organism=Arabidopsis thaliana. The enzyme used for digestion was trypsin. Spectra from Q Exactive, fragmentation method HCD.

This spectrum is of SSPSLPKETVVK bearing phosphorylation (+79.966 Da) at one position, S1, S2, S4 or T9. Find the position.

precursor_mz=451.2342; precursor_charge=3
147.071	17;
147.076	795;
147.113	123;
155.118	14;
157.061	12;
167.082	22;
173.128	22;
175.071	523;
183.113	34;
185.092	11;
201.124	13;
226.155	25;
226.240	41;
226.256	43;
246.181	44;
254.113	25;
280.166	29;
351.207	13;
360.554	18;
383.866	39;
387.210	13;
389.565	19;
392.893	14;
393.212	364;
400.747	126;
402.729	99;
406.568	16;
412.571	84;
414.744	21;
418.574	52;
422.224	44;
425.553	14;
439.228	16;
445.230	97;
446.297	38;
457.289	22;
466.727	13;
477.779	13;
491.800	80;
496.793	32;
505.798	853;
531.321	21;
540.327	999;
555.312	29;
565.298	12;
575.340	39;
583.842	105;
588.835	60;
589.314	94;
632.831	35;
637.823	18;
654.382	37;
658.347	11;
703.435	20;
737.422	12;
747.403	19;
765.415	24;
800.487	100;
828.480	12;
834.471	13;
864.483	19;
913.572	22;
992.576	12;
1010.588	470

With the modification on S4 there is a fit to b(2) at 175.071 and y(10)(2+) at 589.314; with it on S2 there is not. The signal assigned to b(2) at 175.071, y(10)(2+) at 589.314 and y(11)(2+) at 632.831 is compatible with S4 and not with S1. Evidence: y(7)(2+) at 400.747, y(5) at 575.340 and y(7) at 800.487. Fits S4. Does not fit T9. Assigned site S4: SSPS(+79.97)LPKETVVK.

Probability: 99%
Identified fragments: 147.076 [a(2)] | 147.113 [y(1)] | 157.061 [b(2)-H2O] | 167.082 [internal-SP-H2O] | 173.128 [y(3)(2+)] | 175.071 [b(2)] | 183.113 [internal-TV-H2O] | 185.092 [internal-SP] | 201.124 [internal-TV] | 226.155 [internal-PK] | 246.181 [y(2)] | 254.113 [b(3)-H2O] | 393.212 [y(10)(3+)] | 400.747 [y(7)(2+)] | 418.574 [parent-H3PO4(3+)] | 422.224 [y(11)(3+)] | 445.230 [parent-H2O(3+)] | 446.297 [y(4)] | 457.289 [y(8)(2+)] | 491.800 [y(9)-H3PO4(2+)] | 540.327 [y(10)-H3PO4(2+)] | 555.312 [internal-PKETV] | 575.340 [y(5)] | 583.842 [y(11)-H3PO4(2+)] | 589.314 [y(10)(2+)] | 632.831 [y(11)(2+)] | 654.382 [internal-PKETVV] | 703.435 [y(6)] | 800.487 [y(7)] | 913.572 [y(8)]